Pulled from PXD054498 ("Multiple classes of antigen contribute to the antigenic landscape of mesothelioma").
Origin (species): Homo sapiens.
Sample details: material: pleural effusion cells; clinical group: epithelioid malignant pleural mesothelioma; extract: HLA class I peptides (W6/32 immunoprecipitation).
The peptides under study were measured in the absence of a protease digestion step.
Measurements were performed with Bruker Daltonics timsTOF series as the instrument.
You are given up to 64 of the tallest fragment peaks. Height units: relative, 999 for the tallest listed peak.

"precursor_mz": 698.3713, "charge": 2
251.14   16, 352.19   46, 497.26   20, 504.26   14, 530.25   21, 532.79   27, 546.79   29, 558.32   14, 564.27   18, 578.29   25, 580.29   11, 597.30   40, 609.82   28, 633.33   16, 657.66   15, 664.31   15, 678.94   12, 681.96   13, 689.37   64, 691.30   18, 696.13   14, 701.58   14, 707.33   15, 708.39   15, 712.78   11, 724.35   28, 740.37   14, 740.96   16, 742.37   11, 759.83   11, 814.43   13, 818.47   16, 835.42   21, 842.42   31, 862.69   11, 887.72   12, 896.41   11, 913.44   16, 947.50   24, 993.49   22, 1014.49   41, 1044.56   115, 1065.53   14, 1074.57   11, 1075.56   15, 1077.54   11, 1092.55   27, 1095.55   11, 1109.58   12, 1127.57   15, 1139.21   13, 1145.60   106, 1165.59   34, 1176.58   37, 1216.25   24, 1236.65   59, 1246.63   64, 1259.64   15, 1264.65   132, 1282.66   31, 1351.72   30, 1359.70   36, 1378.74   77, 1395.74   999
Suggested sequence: HLTPEEKSAVTAL
Probability: 99%
Next best: nothing close
Theoretical neutral mass: 1394.7405 Da
Share of listed intensity explained: 71%
Bonds covered: 10 of 12
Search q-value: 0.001
Protein: Hemoglobin subunit beta (HBB, P68871)
Species: Homo sapiens
Residues the ladder does not order: H1-L2, S8-A9
Fragment assignments:
251.14   16 b(2), 352.19   46 b(3), 497.26   20 b(9)(2+), 504.26   14 ?, 530.25   21 ?, 532.79   27 ?, 546.79   29 b(10)(2+), 558.32   14 ?, 564.27   18 ?, 578.29   25 b(5), 580.29   11 ?, 597.30   40 b(11)(2+), 609.82   28 ?, 633.33   16 ?, 657.66   15 ?, 664.31   15 ?, 678.94   12 ?, 681.96   13 ?, 689.37   64 p-18(2+), 691.30   18 ?, 696.13   14 ?, 701.58   14 ?, 707.33   15 b(6), 708.39   15 ?, 712.78   11 ?, 724.35   28 ?, 740.37   14 ?, 740.96   16 ?, 742.37   11 ?, 759.83   11 ?, 814.43   13 ?, 818.47   16 y(8), 835.42   21 b(7), 842.42   31 ?, 862.69   11 ?, 887.72   12 ?, 896.41   11 ?, 913.44   16 ?, 947.50   24 y(9), 993.49   22 b(9), 1014.49   41 ?, 1044.56   115 y(10), 1065.53   14 ?, 1074.57   11 b(10)-18, 1075.56   15 b(10)-17, 1077.54   11 ?, 1092.55   27 b(10), 1095.55   11 ?, 1109.58   12 ?, 1127.57   15 y(11)-18, 1139.21   13 ?, 1145.60   106 y(11), 1165.59   34 ?, 1176.58   37 b(11)-17, 1216.25   24 ?, 1236.65   59 a(12), 1246.63   64 b(12)-18, 1259.64   15 ?, 1264.65   132 b(12), 1282.66   31 ?, 1351.72   30 ?, 1359.70   36 ?, 1378.74   77 ?, 1395.74   999 p